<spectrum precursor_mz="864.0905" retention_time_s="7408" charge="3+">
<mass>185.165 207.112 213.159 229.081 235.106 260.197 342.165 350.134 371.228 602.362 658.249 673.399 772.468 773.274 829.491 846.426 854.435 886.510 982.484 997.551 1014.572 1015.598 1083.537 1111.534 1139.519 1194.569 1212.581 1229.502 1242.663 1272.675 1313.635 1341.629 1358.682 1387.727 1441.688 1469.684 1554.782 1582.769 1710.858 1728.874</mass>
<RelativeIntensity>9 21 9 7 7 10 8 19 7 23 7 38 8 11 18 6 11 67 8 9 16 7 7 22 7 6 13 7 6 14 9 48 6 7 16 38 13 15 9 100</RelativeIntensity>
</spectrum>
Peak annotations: {"602.36": "y6", "673.40": "y7 +A", "772.47": "y8 +V", "829.49": "y9 +G", "886.51": "y10 +G", "1014.57": "y11 +Q", "1242.66": "y13 +DL", "235.11": "b2 +SF", "350.13": "b3 +D", "997.55": "y11-NH3", "207.11": "a2", "371.23": "GSIL internal", "658.25": "PGC(+57.02)EVD internal"}
Candidate: SFDVNKPGC(+57.02)EVDDLQGGVAGGSILR - fairly high, 90%
Molecular formula: C109H176N32O39S | Calculated mass: 2589.2493 Da | Precursor mass error: +0.1 ppm | Share of listed intensity explained: 37% | Backbone bonds with an ion: 9 of 24 | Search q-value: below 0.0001 | Taxon: Schistosoma mansoni | Stretches of unproven order: S1-F2, V4-D12, D13-L14, G20-R25

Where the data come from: The sample comes from Schistosoma mansoni. Sample details: material: male posterior third (back end); time: adult, 45 days after mouse infection; sex: male. The enzyme used for digestion was trypsin.